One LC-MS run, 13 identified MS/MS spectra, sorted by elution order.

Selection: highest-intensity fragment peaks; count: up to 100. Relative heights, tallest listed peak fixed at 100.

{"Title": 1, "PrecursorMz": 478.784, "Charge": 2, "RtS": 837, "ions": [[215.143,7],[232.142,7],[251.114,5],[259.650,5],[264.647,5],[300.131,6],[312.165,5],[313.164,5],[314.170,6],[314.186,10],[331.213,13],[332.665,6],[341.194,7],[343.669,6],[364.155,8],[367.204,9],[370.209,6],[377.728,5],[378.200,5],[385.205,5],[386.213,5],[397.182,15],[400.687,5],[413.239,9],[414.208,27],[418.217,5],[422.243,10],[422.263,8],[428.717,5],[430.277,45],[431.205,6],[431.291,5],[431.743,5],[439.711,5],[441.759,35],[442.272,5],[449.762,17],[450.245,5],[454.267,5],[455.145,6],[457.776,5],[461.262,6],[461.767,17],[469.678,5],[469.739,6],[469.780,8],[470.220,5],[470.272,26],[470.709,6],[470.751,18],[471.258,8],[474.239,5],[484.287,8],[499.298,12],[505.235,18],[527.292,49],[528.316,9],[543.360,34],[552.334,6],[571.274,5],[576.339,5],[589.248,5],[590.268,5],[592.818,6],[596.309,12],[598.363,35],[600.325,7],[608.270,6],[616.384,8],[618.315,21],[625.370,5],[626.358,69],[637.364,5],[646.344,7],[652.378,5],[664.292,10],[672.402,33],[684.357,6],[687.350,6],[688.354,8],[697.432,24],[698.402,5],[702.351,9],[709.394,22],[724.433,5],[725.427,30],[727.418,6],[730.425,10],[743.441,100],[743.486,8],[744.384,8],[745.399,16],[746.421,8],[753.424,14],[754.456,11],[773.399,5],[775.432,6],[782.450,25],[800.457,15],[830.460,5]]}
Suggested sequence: GRAEIVVGR (99%)
PTMs: none
Neutral mass: 955.553 Da
What each peak is: 232.142 = y2 | 314.170 = internal AEI | 314.186 = y3-17 | 386.213 = a4 | 397.182 = b4-17 | 413.239 = internal AEIV | 414.208 = b4 | 430.277 = y4 | 441.759 = y8-17(2+) | 469.780 = p-18(2+) | 470.272 = p-17(2+) | 499.298 = a5 | 527.292 = b5 | 543.360 = y5 | 598.363 = a6 | 626.358 = b6 | 672.402 = y6 | 697.432 = a7 | 725.427 = b7 | 743.441 = y7 | 754.456 = a8 | 782.450 = b8

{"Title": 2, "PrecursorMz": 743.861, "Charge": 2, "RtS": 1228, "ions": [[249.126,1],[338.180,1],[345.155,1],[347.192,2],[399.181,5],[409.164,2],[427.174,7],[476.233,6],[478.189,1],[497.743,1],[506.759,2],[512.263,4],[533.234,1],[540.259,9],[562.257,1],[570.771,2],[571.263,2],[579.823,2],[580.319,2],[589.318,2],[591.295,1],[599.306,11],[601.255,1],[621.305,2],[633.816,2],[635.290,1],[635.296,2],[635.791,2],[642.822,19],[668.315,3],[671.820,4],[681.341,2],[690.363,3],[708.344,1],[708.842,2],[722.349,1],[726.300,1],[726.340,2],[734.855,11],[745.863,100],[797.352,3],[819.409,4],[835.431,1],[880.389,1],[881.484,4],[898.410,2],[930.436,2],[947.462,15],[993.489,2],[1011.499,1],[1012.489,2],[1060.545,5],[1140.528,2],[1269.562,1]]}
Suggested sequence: AMSHIQETIEEAK (99%)
PTMs: none
Neutral mass: 1485.707 Da
What each peak is: 338.180 = internal SHI | 347.192 = y3 | 399.181 = b7(2+) | 409.164 = b4-18 | 427.174 = b4 | 476.233 = y4 | 512.263 = a5 | 540.259 = b5 | 562.257 = b10-17(2+) | 570.771 = b10(2+) | 589.318 = y5 | 599.306 = y10(2+) | 633.816 = y11-18(2+) | 635.290 = b11(2+) | 635.791 = b11(2+) 13C | 642.822 = y11(2+) | 668.315 = b6 | 690.363 = y6 | 708.344 = y12(2+) | 708.842 = y12(2+) 13C | 734.855 = p-18(2+) | 797.352 = b7 | 819.409 = y7 | 880.389 = b8-18 | 898.410 = b8 | 930.436 = y8-17 | 947.462 = y8 | 993.489 = b9-18 | 1011.499 = b9 | 1060.545 = y9 | 1140.528 = b10 | 1269.562 = b11

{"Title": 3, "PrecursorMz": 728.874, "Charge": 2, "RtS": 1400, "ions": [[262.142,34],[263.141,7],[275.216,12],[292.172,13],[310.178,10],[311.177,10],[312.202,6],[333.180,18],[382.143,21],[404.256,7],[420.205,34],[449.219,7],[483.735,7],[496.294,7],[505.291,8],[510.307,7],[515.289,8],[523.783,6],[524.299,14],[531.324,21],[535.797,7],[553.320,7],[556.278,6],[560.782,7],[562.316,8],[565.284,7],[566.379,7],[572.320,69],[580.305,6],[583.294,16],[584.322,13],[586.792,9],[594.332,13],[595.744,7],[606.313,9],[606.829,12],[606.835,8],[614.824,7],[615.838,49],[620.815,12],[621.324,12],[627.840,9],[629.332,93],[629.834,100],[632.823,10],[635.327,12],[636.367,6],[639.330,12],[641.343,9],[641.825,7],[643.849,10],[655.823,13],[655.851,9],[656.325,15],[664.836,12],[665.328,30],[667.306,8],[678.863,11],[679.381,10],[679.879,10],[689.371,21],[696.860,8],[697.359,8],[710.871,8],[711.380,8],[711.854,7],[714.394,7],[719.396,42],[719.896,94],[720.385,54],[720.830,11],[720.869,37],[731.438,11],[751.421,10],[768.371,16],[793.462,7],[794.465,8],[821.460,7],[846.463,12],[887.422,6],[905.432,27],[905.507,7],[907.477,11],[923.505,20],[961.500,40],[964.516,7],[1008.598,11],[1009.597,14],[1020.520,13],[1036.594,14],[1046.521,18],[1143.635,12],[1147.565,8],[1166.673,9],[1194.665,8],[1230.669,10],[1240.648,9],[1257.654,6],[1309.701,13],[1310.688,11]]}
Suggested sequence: KYFLHEIDTYK (90%)
PTMs: none
Neutral mass: 1455.733 Da
What each peak is: 310.178 = y2 | 565.284 = b9-18(2+) | 583.294 = y9(2+) | 621.324 = y5-18 | 639.330 = y5 | 655.823 = b10(2+) | 656.325 = b10(2+) 13C | 689.371 = b5 | 768.371 = y6 | 887.422 = y7-18 | 905.432 = y7 | 1046.521 = b8 | 1147.565 = b9

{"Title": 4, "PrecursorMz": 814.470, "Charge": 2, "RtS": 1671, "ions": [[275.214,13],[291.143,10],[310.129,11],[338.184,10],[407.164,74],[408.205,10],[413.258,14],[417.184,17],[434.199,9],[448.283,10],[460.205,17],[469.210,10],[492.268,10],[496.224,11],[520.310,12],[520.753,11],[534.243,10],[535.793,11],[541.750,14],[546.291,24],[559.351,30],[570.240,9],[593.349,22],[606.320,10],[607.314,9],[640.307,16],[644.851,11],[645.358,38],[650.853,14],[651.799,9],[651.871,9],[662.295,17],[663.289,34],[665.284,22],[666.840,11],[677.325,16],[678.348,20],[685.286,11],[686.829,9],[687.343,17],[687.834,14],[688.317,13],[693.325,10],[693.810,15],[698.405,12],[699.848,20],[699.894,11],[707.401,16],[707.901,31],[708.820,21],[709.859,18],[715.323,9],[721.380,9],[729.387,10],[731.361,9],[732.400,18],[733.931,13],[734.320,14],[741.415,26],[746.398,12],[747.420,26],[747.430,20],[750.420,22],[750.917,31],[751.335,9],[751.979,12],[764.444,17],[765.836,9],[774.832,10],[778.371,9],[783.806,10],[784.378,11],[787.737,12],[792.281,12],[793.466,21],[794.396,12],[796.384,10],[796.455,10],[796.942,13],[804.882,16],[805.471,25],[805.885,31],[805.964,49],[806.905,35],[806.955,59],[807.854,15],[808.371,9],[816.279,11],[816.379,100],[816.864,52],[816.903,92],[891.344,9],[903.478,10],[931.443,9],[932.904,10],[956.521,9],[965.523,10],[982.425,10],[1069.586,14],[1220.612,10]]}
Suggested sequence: TLIDEDRIILGNKK (90%)
PTMs: none
Neutral mass: 1626.925 Da
What each peak is: 520.310 = y9-17(2+) | 559.351 = y5 | 593.349 = y10(2+) | 650.853 = y11(2+) | 698.405 = y12-18(2+) | 707.401 = y12(2+) | 732.400 = b13-18(2+) | 741.415 = b13(2+) | 805.471 = p-18(2+) | 805.964 = p-17(2+) | 1069.586 = b9

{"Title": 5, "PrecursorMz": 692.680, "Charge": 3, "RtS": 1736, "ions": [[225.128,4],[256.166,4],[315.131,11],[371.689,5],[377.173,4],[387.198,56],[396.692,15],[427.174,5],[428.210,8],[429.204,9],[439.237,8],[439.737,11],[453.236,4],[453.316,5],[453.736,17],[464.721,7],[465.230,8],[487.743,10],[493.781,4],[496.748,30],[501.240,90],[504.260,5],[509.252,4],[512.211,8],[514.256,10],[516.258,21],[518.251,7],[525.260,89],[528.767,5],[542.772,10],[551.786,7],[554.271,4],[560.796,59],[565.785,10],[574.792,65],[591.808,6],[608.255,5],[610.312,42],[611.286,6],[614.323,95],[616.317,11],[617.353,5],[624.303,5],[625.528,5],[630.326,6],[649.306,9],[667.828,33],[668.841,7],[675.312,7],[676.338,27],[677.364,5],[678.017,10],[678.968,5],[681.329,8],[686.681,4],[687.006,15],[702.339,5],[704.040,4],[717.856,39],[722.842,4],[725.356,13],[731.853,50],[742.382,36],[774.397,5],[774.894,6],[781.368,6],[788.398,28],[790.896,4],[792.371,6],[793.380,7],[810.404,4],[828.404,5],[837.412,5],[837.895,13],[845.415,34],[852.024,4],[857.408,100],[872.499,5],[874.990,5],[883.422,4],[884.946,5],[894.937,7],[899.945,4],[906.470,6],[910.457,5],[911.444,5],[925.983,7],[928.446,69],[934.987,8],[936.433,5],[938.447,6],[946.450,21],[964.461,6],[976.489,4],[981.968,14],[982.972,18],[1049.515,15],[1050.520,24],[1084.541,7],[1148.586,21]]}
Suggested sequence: IAAFHHDLSGVADQLNPDR (99%)
PTMs: none
Neutral mass: 2075.018 Da
What each peak is: 256.166 = b3 | 315.131 = internal ADQ | 371.689 = y6(2+) | 387.198 = y3 | 396.692 = b7(2+) | 428.210 = internal ADQL | 429.204 = y7(2+) | 453.236 = b8(2+) | 464.721 = y8(2+) | 487.743 = b9-18(2+) | 496.748 = b9(2+) | 501.240 = y4 | 514.256 = y9(2+) | 516.258 = b10-18(2+) | 525.260 = b10(2+) | 542.772 = y10(2+) | 565.785 = b11-18(2+) | 574.792 = b11(2+) | 610.312 = b12(2+) | 614.323 = y5 | 667.828 = b13(2+) | 677.364 = b6 | 686.681 = p-18(3+) | 687.006 = p-17(3+) | 722.842 = b14-18(2+) | 725.356 = y6-17 | 731.853 = b14(2+) | 742.382 = y6 | 788.398 = b15(2+) | 792.371 = b7 | 828.404 = y15-18(2+) | 837.412 = y15(2+) | 845.415 = b16(2+) | 857.408 = y7 | 884.946 = b17-18(2+) | 928.446 = y8 | 946.450 = y17(2+) | 981.968 = y18(2+) | 1049.515 = b10 | 1084.541 = y10 | 1148.586 = b11

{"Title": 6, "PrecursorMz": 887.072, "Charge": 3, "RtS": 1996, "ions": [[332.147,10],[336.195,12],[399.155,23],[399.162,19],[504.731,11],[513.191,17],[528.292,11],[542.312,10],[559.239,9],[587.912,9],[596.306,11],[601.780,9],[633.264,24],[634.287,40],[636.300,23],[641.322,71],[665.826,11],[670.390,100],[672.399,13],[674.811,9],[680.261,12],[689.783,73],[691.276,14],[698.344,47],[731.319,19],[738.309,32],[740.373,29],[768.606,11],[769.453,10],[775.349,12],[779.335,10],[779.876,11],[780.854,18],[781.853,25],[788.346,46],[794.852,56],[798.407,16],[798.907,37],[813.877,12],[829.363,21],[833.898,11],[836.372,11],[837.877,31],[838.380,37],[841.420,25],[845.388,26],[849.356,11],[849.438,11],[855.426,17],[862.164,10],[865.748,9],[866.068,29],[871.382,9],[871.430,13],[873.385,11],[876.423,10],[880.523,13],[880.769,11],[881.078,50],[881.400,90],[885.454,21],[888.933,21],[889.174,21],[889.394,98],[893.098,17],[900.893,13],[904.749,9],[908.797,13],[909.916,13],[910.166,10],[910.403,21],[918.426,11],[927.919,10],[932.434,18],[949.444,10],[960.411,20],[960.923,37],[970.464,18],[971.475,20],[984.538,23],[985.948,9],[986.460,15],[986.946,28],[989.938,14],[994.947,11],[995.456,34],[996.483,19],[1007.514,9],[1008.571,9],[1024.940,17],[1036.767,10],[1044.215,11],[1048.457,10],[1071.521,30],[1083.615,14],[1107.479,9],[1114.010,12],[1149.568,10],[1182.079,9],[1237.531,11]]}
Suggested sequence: YKENFDHNSENPLTETFM[+15.9949]ISAR (90%)
PTMs: oxidation on M18
Neutral mass: 2658.194 Da
What each peak is: 559.239 = b9-18(2+) | 641.322 = y11(2+) | 689.783 = b11(2+) | 698.344 = y12(2+) | 738.309 = b12(2+) | 740.373 = y6 | 779.335 = b6-18 | 794.852 = b13(2+) | 836.372 = b14-18(2+) | 841.420 = y7 | 845.388 = b14(2+) | 881.078 = p-18(3+) | 881.400 = p-17(3+) | 900.893 = b15-18(2+) | 909.916 = b15(2+) | 960.411 = b16(2+) | 970.464 = y8 | 971.475 = y8 13C | 1007.514 = y9-64 | 1024.940 = b17-18(2+) | 1048.457 = b8 | 1071.521 = y9 | 1107.479 = b18(2+)

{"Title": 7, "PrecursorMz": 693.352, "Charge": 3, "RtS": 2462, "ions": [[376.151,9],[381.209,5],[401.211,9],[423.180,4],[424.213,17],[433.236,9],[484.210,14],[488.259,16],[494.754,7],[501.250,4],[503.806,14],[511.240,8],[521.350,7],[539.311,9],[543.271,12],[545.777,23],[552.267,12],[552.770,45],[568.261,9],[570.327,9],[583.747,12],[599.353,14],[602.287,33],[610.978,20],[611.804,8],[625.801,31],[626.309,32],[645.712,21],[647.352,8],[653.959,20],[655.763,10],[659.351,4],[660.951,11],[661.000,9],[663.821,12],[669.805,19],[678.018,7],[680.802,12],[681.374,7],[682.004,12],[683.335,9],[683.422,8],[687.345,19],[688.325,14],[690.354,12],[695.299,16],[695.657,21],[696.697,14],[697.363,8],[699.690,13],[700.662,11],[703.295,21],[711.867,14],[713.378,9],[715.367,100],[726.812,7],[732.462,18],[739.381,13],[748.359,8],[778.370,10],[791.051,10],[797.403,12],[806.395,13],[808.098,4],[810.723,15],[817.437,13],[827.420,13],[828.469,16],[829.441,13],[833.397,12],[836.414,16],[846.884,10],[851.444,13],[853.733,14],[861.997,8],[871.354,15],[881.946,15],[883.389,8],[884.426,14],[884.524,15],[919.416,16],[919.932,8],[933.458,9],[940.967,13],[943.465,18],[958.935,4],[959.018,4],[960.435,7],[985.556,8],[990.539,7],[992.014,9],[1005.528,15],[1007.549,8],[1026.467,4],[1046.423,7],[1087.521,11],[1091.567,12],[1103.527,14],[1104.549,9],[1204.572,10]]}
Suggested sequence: EFNKQELVDFIISNPER (90%)
PTMs: none
Neutral mass: 2077.034 Da
What each peak is: 401.211 = y3 | 488.259 = y8(2+) | 494.754 = b8(2+) | 545.777 = y9(2+) | 552.267 = b9(2+) | 602.287 = y5 | 625.801 = b10(2+) | 687.345 = p-18(3+) | 697.363 = y6-18 | 715.367 = y6 | 943.465 = b16-18(2+) | 1103.527 = b9

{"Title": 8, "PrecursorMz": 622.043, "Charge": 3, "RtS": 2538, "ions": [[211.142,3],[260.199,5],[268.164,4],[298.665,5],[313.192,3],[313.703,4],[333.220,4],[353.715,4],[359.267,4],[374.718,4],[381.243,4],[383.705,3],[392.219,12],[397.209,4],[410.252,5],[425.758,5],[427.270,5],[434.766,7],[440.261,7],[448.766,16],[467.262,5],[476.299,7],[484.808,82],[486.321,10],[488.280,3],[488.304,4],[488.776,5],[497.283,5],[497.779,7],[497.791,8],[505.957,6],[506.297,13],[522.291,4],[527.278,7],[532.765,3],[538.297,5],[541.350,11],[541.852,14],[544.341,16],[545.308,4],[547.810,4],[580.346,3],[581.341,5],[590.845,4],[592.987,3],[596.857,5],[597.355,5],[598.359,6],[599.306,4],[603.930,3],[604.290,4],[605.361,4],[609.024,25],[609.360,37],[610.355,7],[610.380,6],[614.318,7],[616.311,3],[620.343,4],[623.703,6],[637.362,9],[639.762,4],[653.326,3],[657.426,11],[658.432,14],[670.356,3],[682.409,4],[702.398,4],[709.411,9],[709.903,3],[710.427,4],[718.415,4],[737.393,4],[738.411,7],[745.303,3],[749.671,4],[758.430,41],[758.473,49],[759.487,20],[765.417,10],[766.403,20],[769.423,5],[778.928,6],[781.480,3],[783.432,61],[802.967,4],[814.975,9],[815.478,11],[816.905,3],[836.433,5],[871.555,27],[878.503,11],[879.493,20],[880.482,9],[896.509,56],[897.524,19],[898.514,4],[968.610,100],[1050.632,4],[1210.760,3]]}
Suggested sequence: QKINLGELPLTLNAVLK (99%)
PTMs: none
Neutral mass: 1863.107 Da
What each peak is: 211.142 = internal LP | 260.199 = y2 | 359.267 = y3 | 383.705 = b7-17(2+) | 392.219 = b7(2+) | 397.209 = internal GELP | 427.270 = y8-18(2+) | 448.766 = b8(2+) | 467.262 = b4-17 | 476.299 = y9-17(2+) | 484.808 = y9(2+) | 488.280 = b9-18(2+) | 488.776 = b9-17(2+) | 497.283 = b9(2+) | 541.350 = y10(2+) | 541.852 = y10(2+) 13C | 544.341 = y5 | 545.308 = b10-17(2+) | 580.346 = b5-17 | 596.857 = y11-18(2+) | 597.355 = y11-17(2+) | 610.355 = internal PLTLNA | 637.362 = b6-17 | 657.426 = y6 | 682.409 = y13-17(2+) | 709.411 = b13-17(2+) | 758.473 = y7 | 765.417 = b7-18 | 766.403 = b7-17 | 783.432 = b7 | 802.967 = b15(2+) | 871.555 = y8 | 878.503 = b8-18 | 879.493 = b8-17 | 896.509 = b8 | 968.610 = y9

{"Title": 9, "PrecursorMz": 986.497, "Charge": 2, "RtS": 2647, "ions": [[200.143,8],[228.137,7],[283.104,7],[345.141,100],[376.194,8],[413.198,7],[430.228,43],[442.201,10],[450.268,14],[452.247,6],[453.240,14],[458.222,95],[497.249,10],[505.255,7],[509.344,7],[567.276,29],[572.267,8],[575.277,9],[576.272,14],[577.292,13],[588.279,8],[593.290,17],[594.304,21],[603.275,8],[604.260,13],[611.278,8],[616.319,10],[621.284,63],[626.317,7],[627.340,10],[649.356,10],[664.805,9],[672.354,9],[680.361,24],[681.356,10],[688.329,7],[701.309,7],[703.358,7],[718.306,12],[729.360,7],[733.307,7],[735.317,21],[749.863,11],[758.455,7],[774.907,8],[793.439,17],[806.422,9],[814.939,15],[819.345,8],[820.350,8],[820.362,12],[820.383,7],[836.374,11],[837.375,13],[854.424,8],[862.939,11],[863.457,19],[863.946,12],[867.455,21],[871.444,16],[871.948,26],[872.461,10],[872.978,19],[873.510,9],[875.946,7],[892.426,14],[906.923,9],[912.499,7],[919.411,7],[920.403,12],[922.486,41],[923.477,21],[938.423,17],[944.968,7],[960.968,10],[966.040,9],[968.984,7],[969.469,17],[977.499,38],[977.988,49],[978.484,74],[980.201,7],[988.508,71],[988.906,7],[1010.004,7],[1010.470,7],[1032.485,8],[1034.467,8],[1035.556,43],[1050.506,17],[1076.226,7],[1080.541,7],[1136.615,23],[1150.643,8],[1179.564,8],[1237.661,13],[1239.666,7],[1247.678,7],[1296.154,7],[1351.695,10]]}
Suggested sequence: TENIYNTTLEIIDYAAK (99%)
PTMs: none
Neutral mass: 1970.979 Da
What each peak is: 345.141 = b3 | 430.228 = a4 | 452.247 = y4 | 453.240 = y8-17(2+) | 458.222 = b4 | 567.276 = y5 | 593.290 = a5 | 603.275 = b5-18 | 604.260 = b5-17 | 621.284 = b5 | 680.361 = y6 | 718.306 = b6-17 | 735.317 = b6 | 793.439 = y7 | 819.345 = b7-17 | 820.350 = b7-17 13C | 836.374 = b7 | 862.939 = y15-17(2+) | 871.444 = y15(2+) | 871.948 = y15(2+) 13C | 919.411 = b8-18 | 920.403 = b8-17 | 922.486 = y8 | 977.499 = p-18(2+) | 977.988 = p-17(2+) | 978.484 = p-17(2+) 13C | 1032.485 = b9-18 | 1035.556 = y9 | 1050.506 = b9 | 1136.615 = y10 | 1179.564 = b10 | 1237.661 = y11 | 1351.695 = y12

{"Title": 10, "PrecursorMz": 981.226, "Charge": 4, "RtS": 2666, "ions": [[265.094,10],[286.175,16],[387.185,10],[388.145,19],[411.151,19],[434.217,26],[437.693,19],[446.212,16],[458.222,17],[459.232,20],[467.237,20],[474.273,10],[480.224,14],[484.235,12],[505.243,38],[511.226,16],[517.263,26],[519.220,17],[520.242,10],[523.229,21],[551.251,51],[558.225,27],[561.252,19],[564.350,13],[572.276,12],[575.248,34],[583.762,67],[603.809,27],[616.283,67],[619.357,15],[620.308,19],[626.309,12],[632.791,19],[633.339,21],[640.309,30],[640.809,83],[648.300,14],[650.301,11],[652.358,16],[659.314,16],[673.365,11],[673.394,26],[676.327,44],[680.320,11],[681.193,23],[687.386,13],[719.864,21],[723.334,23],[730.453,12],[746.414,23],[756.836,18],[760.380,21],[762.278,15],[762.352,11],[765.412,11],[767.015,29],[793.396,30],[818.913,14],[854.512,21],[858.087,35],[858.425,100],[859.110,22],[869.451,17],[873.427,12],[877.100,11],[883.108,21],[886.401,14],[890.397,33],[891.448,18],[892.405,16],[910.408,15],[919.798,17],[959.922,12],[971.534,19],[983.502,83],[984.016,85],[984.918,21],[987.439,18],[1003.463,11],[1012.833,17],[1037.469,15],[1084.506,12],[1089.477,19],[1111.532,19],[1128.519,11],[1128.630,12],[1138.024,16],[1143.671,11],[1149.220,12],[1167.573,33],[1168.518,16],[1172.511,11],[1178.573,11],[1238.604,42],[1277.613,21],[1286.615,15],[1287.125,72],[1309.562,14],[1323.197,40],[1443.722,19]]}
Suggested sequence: HNEVAPNQFELAPIFEETNLAVDHNSLLMDVMQR (90%)
PTMs: none
Neutral mass: 3920.875 Da
What each peak is: 434.217 = y3 | 480.224 = b4 | 551.251 = b5 | 575.248 = b10-17(2+) | 583.762 = b10(2+) | 603.809 = y10(2+) | 640.309 = b11(2+) | 648.300 = b6 | 762.352 = b7 | 858.087 = y22(3+) | 858.425 = y22(3+) 13C | 890.397 = b8 | 1037.469 = b9 | 1277.613 = y22-18(2+) | 1286.615 = y22(2+)

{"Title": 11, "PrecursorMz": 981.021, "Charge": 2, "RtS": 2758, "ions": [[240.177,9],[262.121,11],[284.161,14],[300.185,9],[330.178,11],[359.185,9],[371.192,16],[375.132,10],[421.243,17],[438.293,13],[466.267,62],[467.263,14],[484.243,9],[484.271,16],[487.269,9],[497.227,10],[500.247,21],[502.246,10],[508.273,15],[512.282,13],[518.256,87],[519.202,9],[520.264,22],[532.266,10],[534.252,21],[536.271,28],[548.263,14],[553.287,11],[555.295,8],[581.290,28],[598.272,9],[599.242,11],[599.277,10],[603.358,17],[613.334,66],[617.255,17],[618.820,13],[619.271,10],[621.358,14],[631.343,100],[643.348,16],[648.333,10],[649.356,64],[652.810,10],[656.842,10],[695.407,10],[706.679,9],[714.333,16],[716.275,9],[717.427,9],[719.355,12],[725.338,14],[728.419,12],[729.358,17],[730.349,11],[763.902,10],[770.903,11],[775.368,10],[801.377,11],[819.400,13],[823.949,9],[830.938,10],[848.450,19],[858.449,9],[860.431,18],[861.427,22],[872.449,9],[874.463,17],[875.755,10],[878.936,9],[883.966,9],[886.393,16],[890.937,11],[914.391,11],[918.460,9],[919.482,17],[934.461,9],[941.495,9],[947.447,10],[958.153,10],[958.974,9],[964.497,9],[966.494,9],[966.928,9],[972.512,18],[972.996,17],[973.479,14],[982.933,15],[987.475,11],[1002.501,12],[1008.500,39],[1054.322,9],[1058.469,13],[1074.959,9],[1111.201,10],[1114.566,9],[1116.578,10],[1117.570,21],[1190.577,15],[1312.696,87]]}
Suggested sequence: TSIFSIPVPSITYNFKF (90%)
PTMs: none
Neutral mass: 1960.027 Da
What each peak is: 284.161 = b3-18 | 508.273 = a5 | 518.256 = b5-18 | 536.271 = b5 | 555.295 = y4 | 621.358 = a6 | 631.343 = b6-18 | 648.333 = y11-17(2+) | 649.356 = b6 | 656.842 = y11(2+) | 819.400 = y6 | 972.512 = p-17(2+) | 1002.501 = y8-17 | 1116.578 = y9 | 1312.696 = y11

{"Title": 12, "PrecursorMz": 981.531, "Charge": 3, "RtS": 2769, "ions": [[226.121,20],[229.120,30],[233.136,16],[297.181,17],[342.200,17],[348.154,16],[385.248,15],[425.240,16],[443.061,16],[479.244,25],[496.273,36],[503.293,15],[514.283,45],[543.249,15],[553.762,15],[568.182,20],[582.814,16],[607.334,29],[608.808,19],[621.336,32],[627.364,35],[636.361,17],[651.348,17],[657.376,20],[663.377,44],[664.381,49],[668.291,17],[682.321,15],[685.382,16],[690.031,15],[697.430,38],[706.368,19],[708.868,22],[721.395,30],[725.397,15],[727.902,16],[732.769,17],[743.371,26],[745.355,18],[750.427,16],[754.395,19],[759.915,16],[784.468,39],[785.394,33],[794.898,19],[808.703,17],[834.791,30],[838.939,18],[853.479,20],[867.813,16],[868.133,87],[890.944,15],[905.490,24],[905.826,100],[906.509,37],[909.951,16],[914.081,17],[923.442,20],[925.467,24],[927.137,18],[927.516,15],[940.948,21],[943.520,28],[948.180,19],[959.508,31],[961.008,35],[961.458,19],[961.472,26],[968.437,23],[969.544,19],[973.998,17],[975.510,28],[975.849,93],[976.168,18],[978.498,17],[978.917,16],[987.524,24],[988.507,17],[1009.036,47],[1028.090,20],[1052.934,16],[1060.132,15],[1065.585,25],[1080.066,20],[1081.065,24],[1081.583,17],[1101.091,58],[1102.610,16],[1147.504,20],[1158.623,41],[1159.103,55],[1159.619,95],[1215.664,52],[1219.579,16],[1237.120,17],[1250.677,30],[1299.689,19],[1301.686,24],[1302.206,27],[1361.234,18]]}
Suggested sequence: DIITAIDAIVDKYGEIKDNASPALAGIR (99%)
PTMs: none
Neutral mass: 2941.571 Da
What each peak is: 229.120 = b2 | 342.200 = b3 | 425.240 = b4-18 | 496.273 = b5-18 | 514.283 = b5 | 627.364 = b6 | 663.377 = y13(2+) | 697.430 = y7 | 727.902 = y14(2+) | 784.468 = y8 | 905.490 = y26(3+) | 959.508 = y18(2+) | 969.544 = y10 | 975.510 = p-18(3+) | 975.849 = p-17(3+) | 987.524 = b18(2+) | 1009.036 = y19(2+) | 1065.585 = y20(2+) | 1080.066 = b20(2+) | 1101.091 = y21(2+) | 1158.623 = y22(2+) | 1250.677 = y24(2+) | 1299.689 = b25(2+)

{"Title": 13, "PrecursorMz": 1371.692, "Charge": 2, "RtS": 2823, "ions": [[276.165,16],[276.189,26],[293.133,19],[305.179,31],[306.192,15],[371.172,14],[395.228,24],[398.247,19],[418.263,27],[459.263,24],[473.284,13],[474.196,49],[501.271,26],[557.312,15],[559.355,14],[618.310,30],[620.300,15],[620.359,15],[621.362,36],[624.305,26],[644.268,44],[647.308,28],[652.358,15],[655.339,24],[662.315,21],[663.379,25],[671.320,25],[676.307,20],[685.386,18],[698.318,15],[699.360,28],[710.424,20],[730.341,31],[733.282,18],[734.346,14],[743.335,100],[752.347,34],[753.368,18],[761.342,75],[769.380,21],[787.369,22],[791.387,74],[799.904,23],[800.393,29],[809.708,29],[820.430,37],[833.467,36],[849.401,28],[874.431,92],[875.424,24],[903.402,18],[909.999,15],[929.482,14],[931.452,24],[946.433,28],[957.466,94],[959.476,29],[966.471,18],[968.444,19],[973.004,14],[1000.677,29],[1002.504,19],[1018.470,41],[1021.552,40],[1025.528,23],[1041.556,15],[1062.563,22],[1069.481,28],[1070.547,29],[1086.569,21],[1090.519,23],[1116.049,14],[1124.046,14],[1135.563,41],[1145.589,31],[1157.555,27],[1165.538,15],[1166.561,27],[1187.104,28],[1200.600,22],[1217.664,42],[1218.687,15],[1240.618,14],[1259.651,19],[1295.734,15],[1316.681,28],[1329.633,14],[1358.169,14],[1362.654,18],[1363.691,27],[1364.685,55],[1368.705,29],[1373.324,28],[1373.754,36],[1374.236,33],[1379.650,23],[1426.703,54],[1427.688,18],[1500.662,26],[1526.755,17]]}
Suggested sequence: LLADEGMNILFVPFLTDTQNAYTR (90%)
PTMs: none
Neutral mass: 2741.369 Da
What each peak is: 276.165 = y2 | 395.228 = b4-18 | 624.305 = y5 | 730.341 = b7 | 734.346 = y6-18 | 957.466 = b9 | 968.444 = y8 | 1069.481 = y9 | 1070.547 = b10 | 1165.538 = y10-17 | 1200.600 = b11-17 | 1316.681 = b12 | 1329.633 = y11

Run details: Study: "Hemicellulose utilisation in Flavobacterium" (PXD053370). Sample species: Flavobacterium sp. F52. The protease here was trypsin. MS instrument: Orbitrap Fusion.